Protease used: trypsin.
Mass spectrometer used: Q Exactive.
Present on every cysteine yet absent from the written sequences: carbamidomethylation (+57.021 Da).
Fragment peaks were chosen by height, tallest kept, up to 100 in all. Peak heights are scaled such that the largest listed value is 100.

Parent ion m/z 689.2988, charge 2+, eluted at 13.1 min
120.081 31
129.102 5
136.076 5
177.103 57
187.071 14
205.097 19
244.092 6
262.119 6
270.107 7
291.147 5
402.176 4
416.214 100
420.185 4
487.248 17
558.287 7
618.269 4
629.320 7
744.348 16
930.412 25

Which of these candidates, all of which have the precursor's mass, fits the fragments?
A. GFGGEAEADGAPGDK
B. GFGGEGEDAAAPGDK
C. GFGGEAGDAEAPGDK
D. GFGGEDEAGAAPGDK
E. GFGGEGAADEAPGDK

B - GFGGEGEDAAAPGDK. Matched b and y ions: 5 for A, 8 for B, 5 for C, 6 for D and 5 for E.

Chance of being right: 0.99
Identified fragments: 416.214 (y4), 487.248 (y5), 558.287 (y6), 629.320 (y7), 744.348 (y8), 930.412 (y10), 205.097 (b2), 262.119 (b3), 129.102 (y1-H2O), 177.103 (a2), 187.071 (internal GE), 244.092 (internal GGE), 270.107 (internal PGD), 120.081 (F immonium)